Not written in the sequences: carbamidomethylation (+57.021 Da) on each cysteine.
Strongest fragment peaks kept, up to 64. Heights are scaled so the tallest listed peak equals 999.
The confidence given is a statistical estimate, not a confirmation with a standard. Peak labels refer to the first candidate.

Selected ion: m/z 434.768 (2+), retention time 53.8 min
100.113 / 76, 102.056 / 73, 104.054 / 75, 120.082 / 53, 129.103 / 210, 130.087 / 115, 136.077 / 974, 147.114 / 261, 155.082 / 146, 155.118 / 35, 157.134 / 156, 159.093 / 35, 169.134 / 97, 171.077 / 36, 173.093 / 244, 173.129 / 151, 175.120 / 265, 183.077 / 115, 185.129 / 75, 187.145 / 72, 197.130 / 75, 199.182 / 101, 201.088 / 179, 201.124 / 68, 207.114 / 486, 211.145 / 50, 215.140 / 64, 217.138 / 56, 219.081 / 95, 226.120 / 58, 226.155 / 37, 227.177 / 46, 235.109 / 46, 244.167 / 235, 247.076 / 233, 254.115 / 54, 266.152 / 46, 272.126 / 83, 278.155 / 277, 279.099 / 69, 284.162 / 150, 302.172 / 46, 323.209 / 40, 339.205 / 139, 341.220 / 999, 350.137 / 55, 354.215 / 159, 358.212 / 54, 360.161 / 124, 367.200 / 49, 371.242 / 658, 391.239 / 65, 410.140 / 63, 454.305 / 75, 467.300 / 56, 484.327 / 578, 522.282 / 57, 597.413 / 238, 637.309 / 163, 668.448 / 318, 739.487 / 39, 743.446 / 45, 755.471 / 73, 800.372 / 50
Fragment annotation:
m/z 175.120: y(1)
m/z 371.242: y(3)
m/z 484.327: y(4)
m/z 597.413: y(5)
m/z 668.448: y(6)
m/z 739.487: y(7)
m/z 201.088: b(2)
m/z 272.126: b(3)
m/z 354.215: y(3)-NH3
m/z 467.300: y(4)-NH3
m/z 183.077: b(2)-H2O
m/z 254.115: b(3)-H2O
m/z 367.200: b(4)-H2O
m/z 102.056: a(1)
m/z 173.093: a(2)
Putative peptide: EAAILPVR
Conf.: 0.99
PTMs: none
Elemental formula: C39H69N11O11
Calculated mass: 867.5178 Da
Intensity explained: 31%
Cleavages seen: 6 of 7
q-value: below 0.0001
Protein: AAA+ ATPase domain-containing protein (CAALFM_CR03640CA, Q5A026)
Protein's organism: Candida albicans
Residues the ladder does not order: P6-V7

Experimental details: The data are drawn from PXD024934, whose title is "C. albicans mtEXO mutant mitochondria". Material from Candida albicans was analysed. Sample details: material: isolated mitochondria; extract: FASP trypsin digest. Protein digestion was performed with trypsin. Instrument: LTQ Orbitrap Elite, HCD.